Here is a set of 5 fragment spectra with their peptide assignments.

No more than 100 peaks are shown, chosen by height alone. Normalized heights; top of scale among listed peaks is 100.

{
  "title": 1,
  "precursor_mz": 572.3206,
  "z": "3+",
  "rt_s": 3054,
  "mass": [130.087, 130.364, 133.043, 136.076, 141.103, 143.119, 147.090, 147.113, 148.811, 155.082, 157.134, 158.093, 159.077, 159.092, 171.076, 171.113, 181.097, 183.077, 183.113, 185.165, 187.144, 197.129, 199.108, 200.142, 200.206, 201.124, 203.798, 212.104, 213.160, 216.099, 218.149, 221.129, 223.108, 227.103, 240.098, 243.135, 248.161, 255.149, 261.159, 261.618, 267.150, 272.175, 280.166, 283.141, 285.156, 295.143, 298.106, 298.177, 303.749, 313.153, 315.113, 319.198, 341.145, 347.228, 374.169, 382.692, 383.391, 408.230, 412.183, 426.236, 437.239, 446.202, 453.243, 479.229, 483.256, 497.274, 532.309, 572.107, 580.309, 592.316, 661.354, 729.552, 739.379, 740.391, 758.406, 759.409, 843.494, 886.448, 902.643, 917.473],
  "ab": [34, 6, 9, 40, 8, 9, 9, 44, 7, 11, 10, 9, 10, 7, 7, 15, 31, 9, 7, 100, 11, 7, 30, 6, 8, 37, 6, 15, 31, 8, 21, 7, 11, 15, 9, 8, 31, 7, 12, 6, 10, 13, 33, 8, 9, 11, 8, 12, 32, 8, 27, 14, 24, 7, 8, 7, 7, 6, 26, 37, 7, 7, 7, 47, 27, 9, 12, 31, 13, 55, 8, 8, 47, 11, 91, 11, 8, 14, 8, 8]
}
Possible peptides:
  LVPTVQATFPENAVTK, probability 99%
Assigned peaks: 185.165 (a2) | 758.406 (y7) | 147.113 (y1) | 201.124 (y4-NH3^2) | 426.236 (internal-PTVQ) | 130.087 (y1-NH3) | 280.166 (internal-VPT-H2O) | 213.160 (b2) | 248.161 (y2) | 412.183 (internal-PENA) | 341.145 (internal-PEN) | 298.177 (internal-VPT) | 532.309 (y5) | 759.409 (y7 M+1) | 285.156 (internal-NAV) | 497.274 (internal-PTVQA) | 661.354 (y6) | 374.169 (internal-FPE) | 347.228 (y3) | 453.243 (y8^2)

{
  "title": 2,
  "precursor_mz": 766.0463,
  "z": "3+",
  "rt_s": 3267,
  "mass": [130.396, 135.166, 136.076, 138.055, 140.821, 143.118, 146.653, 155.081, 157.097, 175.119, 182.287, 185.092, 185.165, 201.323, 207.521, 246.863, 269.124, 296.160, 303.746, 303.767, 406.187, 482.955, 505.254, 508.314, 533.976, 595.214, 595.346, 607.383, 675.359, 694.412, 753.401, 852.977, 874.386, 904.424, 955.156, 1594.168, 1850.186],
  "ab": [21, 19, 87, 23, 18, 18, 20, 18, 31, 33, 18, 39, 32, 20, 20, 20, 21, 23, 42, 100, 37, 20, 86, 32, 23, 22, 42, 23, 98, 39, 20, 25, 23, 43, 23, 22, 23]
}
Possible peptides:
  SPPTVLVVC(+57.02)GPGNNGGDGLVC(+57.02)AR, probability 90%
Assigned peaks: 675.359 (y6) | 505.254 (y4) | 904.424 (y9) | 595.346 (b6) | 185.092 (b2) | 694.412 (b7) | 406.187 (y3) | 175.119 (y1) | 508.314 (internal-PPTVL) | 157.097 (a2) | 296.160 (internal-PPT) | 607.383 (internal-PPTVLV) | 269.124 (internal-PGN)

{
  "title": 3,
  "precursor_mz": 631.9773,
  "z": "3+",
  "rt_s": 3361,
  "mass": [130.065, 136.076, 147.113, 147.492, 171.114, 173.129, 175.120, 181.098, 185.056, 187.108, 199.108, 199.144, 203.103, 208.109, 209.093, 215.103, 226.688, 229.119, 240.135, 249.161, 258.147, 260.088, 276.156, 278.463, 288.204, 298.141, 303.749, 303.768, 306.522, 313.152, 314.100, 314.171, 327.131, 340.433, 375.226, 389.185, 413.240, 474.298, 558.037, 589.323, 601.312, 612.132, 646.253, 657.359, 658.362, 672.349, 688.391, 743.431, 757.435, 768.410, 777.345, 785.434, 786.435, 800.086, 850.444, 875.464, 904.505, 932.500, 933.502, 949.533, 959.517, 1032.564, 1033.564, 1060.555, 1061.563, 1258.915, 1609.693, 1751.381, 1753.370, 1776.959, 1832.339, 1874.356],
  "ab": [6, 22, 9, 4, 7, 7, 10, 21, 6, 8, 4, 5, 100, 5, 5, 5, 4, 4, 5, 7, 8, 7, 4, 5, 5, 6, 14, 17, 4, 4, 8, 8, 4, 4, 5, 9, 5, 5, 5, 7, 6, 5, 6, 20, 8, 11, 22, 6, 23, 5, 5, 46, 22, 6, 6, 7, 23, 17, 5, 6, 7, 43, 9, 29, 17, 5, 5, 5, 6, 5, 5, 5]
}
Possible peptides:
  TSGSEMALASGDVVDVVEK, probability 90%
Assigned peaks: 688.391 (y6) | 147.113 (y1) | 258.147 (y2-H2O) | 959.517 (y9) | 589.323 (y5) | 646.253 (b7-H2O) | 777.345 (b8) | 474.298 (y4) | 375.226 (y3) | 276.156 (y2)

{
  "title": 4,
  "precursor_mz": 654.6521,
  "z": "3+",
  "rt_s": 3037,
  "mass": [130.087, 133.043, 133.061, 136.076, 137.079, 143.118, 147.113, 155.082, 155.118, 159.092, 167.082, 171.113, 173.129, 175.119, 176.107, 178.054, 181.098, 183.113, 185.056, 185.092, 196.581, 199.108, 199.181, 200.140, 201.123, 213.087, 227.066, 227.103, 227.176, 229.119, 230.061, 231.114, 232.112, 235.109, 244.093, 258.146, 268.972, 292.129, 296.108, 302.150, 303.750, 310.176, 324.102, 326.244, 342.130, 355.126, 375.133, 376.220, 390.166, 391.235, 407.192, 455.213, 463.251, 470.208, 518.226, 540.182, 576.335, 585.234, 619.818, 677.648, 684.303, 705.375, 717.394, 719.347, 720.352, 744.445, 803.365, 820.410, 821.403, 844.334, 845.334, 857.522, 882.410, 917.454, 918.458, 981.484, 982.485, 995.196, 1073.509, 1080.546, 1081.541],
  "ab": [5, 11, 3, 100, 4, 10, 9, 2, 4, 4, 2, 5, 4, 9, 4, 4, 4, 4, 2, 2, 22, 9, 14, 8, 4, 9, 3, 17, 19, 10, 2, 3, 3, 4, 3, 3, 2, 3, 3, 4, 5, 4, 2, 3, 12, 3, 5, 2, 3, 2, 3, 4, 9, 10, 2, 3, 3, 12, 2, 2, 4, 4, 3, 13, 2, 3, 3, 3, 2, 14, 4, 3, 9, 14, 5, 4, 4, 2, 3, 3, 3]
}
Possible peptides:
  IDLPEYQGEPDEISTQK, probability 99%
Assigned peaks: 136.076 (imm Y) | 917.454 (y8) | 342.130 (internal-EPD) | 229.119 (b2) | 147.113 (y1) | 463.251 (y4) | 918.458 (y8 M+1) | 130.087 (y1-NH3) | 705.375 (y6) | 201.123 (a2) | 137.079 (imm Y M+1) | 455.213 (internal-DLPE) | 390.166 (internal-PEY) | 820.410 (y7) | 258.146 (y2-NH3) | 576.335 (y5) | 803.365 (y7-NH3) | 518.226 (internal-PEYQ) | 376.220 (y3)
Another precursor seems to contribute: FTAVEDQYYC(+57.02)VDC(+57.02)YK (3+, m/z 654.28): 310.176 (y2) | 470.208 (y3) | 585.234 (y4) | 684.303 (y5) | 844.334 (y6)

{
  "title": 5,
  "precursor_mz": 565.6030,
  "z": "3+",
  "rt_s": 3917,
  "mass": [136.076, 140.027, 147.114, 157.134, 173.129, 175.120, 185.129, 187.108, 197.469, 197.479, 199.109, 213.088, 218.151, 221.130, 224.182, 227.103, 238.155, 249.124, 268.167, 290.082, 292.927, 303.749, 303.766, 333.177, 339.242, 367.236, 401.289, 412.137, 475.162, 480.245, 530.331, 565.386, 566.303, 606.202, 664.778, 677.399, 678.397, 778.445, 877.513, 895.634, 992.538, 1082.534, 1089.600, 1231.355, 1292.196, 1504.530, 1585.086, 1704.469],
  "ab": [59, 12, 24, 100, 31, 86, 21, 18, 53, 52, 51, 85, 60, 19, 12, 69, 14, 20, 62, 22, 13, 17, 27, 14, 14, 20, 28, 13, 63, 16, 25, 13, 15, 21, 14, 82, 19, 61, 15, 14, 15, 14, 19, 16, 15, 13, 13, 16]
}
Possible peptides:
  C(+57.02)EGQMPDVTFELLR, probability 99%
Assigned peaks: 175.120 (y1) | 677.399 (y5) | 475.162 (b4) | 778.445 (y6) | 401.289 (y3) | 530.331 (y4) | 290.082 (b2) | 606.202 (b5) | 1089.600 (y9) | 678.397 (y5 M+1) | 877.513 (y7) | 992.538 (y8)

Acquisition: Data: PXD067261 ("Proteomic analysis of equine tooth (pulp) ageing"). Material from Equus caballus was analysed. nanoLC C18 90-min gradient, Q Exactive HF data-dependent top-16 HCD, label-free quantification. Protease: trypsin. Mass spectrometer used: Q Exactive HF.